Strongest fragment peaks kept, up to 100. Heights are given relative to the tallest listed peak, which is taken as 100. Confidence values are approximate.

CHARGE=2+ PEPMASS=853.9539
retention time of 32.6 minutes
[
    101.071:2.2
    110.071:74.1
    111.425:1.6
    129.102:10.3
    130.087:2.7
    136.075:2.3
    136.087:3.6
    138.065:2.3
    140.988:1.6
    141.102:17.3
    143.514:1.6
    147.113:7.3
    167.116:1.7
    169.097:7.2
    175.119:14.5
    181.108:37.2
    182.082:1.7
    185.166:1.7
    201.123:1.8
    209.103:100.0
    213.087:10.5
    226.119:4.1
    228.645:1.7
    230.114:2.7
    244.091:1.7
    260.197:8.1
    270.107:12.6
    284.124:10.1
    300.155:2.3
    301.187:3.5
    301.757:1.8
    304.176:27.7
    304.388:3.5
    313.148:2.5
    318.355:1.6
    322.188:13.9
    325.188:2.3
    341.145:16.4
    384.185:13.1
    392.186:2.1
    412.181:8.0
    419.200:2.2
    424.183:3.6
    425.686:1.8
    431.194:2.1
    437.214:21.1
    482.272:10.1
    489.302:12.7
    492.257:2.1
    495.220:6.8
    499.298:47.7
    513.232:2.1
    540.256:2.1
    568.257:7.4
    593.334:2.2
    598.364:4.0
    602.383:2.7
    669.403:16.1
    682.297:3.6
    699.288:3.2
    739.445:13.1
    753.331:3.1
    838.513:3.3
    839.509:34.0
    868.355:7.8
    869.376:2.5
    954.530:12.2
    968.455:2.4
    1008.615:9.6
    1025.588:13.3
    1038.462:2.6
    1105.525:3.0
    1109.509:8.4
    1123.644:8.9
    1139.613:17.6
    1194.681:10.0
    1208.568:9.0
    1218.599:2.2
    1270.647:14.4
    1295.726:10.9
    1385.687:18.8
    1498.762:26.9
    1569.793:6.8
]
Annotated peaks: 101.071 imm(Q), 110.071 imm(H), 129.102 y1-H2O+, 130.087 y1-NH3+, 141.102 a2+, 147.113 y1+, 169.097 b2+, 230.114 int GAT, 244.091 int DGA, 260.197 y2+, 270.107 int PDG, 284.124 b3+, 313.148 a4+, 341.145 b4+, 384.185 a5+, 412.181 b5+, 489.302 y4+, 495.220 b6-H2O+, 513.232 b6+, 602.383 y5+, 699.288 b8+, 739.445 y6+, 838.513 y7+, 1008.615 y9+, 1105.525 b12+, 1123.644 y10+, 1194.681 y11+, 1218.599 b13+, 1295.726 y12+
Peptide matches:
- APDGATADGLVHITQIK - 99%
Formula: C74H123N21O25
Calculated monoisotopic mass: 1705.8999 Da
Precursor error: -3.9 ppm
Neutral mass: 1705.893 Da
Residues the ladder does not order: A1-P2, G9-L10, T14-Q15

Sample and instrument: In terms of species, the sample is from Prorocentrum donghaiense. The sample: material: cells (field phytoplankton); setting: coastal sea, dinoflagellate bloom area; extract: tryptic peptides, high-pH reversed-phase fraction. enzyme=trypsin. The instrument was Q Exactive HF, and the fragmentation method was HCD.